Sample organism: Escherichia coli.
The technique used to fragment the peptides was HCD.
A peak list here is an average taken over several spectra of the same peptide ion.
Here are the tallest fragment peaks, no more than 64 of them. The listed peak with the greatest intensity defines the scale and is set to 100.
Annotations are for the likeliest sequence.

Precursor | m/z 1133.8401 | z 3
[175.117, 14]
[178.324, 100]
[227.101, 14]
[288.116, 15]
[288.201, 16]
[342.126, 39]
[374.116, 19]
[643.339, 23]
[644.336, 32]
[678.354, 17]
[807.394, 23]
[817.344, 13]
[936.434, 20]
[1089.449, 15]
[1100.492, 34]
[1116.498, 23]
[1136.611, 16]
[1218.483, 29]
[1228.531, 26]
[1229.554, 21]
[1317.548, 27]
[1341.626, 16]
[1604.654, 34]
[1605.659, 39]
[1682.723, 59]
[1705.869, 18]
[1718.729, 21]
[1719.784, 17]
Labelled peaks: 175.117 y1 +R | 288.201 y2 +I | 678.354 y5 +FNE | 807.394 y6 +E | 936.434 y7 +E | 1228.531 y9 +EY | 1341.626 y10 +L | 1682.723 y13 +PED | 374.116 b3 +DEE | 1089.449 b9 | 1218.483 b10 +E | 1317.548 b11 +V | 1604.654 b14 +TGE | 227.101 int. PE | 288.116 int. TGE | 342.126 int. PED | 1229.554 y9 M+1 | 1605.659 b14 M+1
Ranked matches:
1) DEEMALRDEEVTGELPEDLEYEEFNEIR (90%)
Theoretical neutral mass: 3398.4984 Da
Matched intensity: 60%
Backbone bonds with an ion: 13 of 27
Protein: Chromosome partition protein MukF (mukF, P60293)
Organism: Escherichia coli